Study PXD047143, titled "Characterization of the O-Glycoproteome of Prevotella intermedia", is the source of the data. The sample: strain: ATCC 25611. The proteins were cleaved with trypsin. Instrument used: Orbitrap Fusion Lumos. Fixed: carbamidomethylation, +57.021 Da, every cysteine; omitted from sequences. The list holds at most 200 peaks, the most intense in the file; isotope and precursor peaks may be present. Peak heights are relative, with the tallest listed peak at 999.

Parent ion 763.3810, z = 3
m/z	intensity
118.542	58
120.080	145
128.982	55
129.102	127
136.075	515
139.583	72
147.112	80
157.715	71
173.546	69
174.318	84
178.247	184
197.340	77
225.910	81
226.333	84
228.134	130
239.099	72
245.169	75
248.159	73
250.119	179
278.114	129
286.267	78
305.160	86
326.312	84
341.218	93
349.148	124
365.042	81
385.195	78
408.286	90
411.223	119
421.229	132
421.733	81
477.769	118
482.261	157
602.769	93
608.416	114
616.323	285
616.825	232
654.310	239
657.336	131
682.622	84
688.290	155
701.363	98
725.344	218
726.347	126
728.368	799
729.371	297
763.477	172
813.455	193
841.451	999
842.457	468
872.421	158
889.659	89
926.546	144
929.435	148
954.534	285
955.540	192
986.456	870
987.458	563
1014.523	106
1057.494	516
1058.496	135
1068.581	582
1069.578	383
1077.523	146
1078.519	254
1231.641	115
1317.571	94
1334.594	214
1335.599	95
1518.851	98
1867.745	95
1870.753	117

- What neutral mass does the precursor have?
  Multiplying (m/z − 1.00728) by 3 gives a neutral mass of 2287.121 Da.

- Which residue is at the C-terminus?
  Lysine, i.e. K.

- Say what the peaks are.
  841.451 (b(8)) | 986.456 (y(10)) | 728.368 (b(7)) | 1068.581 (b(10)) | 987.458 (y(10) iso1) | 1057.494 (y(11)) | 136.075 (Y immonium) | 842.457 (b(8) iso1) | 1069.578 (b(10) iso1) | 729.371 (b(7) iso1) | 616.323 (b(11)(2+)) | 954.534 (b(9)) | 654.310 (y(6)) | 616.825 (b(11)(2+) iso1) | 725.344 (y(7)) | 1334.594 (y(13)) | 813.455 (a(8)) | 955.540 (b(9) iso1) | 250.119 (internal-NY-28) | 872.421 (y(8)) | 482.261 (y(4)) | 929.435 (y(9)) | 120.080 (F immonium) | 926.546 (a(9)) | 1058.496 (y(11) iso1) | 421.229 (b(8)(2+)) | 657.336 (b(6)) | 228.134 (internal-IN) | 278.114 (internal-NY) | 129.102 (y(1)-18) | 726.347 (y(7) iso1) | 349.148 (internal-NYA) | 411.223 (y(3)) | 477.769 (b(9)(2+)) | 1231.641 (b(11)) | 1335.599 (y(13) iso1) | 1317.571 (y(13)-17) | 341.218 (internal-LIN) | 421.733 (b(8)(2+) iso1) | 147.112 (y(1)) | 248.159 (y(2))

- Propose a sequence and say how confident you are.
  RNESLGALINYAGGFAGDAYTK
P(correct): 99%
Not ruled out: n/a